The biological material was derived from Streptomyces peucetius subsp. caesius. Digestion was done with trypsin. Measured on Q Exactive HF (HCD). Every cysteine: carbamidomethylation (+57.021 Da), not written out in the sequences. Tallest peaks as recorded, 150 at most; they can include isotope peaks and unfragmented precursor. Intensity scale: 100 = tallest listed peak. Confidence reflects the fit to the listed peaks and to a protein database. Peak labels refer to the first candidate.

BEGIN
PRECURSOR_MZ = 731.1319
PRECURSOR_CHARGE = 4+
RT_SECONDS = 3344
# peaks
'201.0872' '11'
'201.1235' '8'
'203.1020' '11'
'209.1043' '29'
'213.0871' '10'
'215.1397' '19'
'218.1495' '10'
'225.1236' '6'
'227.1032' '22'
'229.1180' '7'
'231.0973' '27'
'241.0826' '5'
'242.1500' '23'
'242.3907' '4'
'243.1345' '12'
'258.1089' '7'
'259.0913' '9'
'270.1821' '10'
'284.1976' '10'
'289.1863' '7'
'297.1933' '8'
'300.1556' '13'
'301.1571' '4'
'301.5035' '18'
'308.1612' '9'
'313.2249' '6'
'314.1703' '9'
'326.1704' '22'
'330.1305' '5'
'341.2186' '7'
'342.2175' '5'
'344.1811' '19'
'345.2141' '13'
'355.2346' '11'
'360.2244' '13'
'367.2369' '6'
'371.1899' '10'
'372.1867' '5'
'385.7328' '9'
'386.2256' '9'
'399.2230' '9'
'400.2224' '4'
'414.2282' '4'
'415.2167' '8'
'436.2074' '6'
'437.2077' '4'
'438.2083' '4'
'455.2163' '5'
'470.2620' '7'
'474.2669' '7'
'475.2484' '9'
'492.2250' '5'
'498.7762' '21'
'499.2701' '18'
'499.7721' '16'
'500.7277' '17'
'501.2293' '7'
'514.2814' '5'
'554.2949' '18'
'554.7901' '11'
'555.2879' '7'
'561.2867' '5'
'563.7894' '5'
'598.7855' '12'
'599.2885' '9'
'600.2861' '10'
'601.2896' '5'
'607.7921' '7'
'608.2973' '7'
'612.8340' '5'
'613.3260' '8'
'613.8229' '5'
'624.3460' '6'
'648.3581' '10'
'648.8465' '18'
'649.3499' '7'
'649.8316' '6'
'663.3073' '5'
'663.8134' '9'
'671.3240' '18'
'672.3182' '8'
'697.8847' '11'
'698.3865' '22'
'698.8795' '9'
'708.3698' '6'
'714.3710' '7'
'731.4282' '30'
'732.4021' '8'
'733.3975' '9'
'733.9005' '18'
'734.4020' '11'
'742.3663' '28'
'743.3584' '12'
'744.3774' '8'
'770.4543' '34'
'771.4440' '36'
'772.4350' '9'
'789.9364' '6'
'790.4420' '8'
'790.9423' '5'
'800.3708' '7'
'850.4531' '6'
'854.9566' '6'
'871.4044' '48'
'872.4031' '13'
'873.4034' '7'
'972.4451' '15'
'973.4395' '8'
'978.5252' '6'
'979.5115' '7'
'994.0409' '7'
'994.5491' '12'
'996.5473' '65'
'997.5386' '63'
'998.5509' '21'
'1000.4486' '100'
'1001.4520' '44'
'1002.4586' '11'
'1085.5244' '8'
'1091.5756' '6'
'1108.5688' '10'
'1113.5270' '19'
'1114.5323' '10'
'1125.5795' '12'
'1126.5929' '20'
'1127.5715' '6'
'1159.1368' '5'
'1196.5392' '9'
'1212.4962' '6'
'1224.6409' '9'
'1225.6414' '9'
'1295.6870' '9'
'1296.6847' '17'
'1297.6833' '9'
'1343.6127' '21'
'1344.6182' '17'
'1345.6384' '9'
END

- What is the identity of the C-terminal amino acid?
  Lysine [K].

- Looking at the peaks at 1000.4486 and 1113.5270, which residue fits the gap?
  The match is leucine or isoleucine (L/I): gap 113.0784, residue mass 113.0841.

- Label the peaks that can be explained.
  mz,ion
1000.4486,b9
996.5473,y10
871.4044,b8
1001.4520,b9+i
770.4543,y8
742.3663,b7
231.0973,int. TE
242.1500,int. AVA
227.1032,int. EP
326.1704,int. VEP
1343.6127,b12
498.7762,y10^2
215.1397,int. IT
344.1811,int. EIT
1113.5270,b10
671.3240,b6
554.2949,y11-H2O^2
1344.6182,b12+i
500.7277,b9^2
972.4451,a9
872.4031,b8+i
360.2244,y4
300.1556,int. AVE
598.7855,b11-H2O^2
1125.5795,y11
243.1345,int. EI
201.0872,int. EA
1002.4586,b9+2i
697.8847,y14^2
203.1020,int. TE-CO
355.2346,int. IAVA
218.1495,y2
600.2861,b5
270.1821,int. VAV
213.0871,int. TE-H2O
1108.5688,y11-NH3
284.1976,int. IAV
1114.5323,b10+i
648.3581,y13^2
385.7328,y8^2
1224.6409,y12
314.1703,int. EIA
733.3975,y15^2
259.0913,int. EE
599.2885,b11-H2O^2+i
399.2230,int. VAVE
663.8134,b12-NH3^2
386.2256,a3
1225.6414,y12+i
1295.6870,y13
308.1612,int. VEP-H2O
415.2167,int. TEIA
297.1933,int. PAK
790.4420,y16^2+i
672.3182,b12^2
201.1235,y2-NH3
501.2293,b9^2+i
608.2973,b11^2+i
258.1089,int. GEA
979.5115,y10-NH3
289.1863,y3
229.1180,int. VE
341.2186,int. AVAV
873.4034,b8+2i
714.3710,a7
607.7921,b11^2
474.2669,y5
225.1236,int. EI-H2O
789.9364,y16^2
978.5252,y10-H2O
436.2074,b8^2
612.8340,y12^2
663.3073,b12-H2O^2
601.2896,b5+i
790.9423,y16^2+2i
241.0826,int. EE-H2O
455.2163,int. VEPE
330.1305,int. AEE
414.2282,b3
400.2224,int. VAVE+i
301.1571,int. AVE+i

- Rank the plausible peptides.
  AWRGEAAEEITEIAVAVEPEPAKNAAAK
Est. probability: 0.99

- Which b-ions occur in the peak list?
  b3, b5, b6, b7, b8, b9, b10, b11 and b12.

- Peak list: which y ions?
  y2, y3, y4, y5, y8, y10, y11, y12, y13, y14, y15 and y16.

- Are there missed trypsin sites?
  Count: 2. Location: after R3 and K23.